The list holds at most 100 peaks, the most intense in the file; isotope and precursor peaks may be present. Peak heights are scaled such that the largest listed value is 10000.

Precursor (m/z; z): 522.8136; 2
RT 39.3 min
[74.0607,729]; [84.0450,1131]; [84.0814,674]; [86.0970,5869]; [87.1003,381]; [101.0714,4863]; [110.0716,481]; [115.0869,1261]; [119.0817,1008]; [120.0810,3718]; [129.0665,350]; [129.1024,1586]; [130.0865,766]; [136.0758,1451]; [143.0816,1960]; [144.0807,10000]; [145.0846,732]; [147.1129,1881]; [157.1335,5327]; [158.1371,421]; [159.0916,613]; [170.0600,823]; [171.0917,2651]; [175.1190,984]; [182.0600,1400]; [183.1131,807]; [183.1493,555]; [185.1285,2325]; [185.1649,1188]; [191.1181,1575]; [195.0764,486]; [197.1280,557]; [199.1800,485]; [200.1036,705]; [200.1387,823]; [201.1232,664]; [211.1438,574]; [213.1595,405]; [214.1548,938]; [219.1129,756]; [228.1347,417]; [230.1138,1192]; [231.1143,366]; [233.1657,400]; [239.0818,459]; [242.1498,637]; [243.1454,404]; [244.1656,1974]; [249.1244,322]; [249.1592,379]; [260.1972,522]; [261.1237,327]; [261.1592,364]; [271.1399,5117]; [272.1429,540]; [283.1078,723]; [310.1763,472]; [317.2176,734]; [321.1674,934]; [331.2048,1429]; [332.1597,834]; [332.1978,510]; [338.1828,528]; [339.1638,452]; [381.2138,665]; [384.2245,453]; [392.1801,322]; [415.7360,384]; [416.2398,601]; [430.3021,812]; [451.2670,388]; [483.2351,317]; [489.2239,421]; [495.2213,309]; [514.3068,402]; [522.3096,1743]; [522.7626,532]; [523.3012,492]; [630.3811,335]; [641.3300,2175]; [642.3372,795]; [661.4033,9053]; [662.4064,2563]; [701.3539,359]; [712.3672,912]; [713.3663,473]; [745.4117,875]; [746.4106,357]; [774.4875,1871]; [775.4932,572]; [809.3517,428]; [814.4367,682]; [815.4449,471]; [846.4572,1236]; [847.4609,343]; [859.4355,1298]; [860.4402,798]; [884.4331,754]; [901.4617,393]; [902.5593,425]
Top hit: AAQLPIIYR - 98%
Mods: none
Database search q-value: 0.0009
Protein: Prohibitin (PSYICH_LOCUS3127, A0A9P0CH14)
Location: 116-124
Protein's organism: Psylliodes chrysocephalus
Neutral mass: 1043.613 Da
Fragment ions: 661.4033 is y5 | 86.0970 is Imm-L/I | 271.1399 is b3 | 101.0714 is Imm-Q | 662.4064 is y5 13C | 143.0816 is b2 | 774.4875 is y6 | 136.0758 is Imm-Y | 331.2048 is y5^2 | 115.0869 is a2 | 84.0450 is Imm-Q-NH3 | 175.1190 is y1 | 775.4932 is y6 13C | 272.1429 is b3 13C | 338.1828 is y2 | 384.2245 is b4 | 243.1454 is a3 | 451.2670 is y3 | 87.1003 is Imm-L/I 13C

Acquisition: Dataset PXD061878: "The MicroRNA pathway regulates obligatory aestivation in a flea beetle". The analysed material came from Psylliodes chrysocephalus. Experimental condition: material: whole body, adult females (pool of 4). Cleavage enzyme: trypsin. Instrument: Q Exactive; fragmentation: HCD.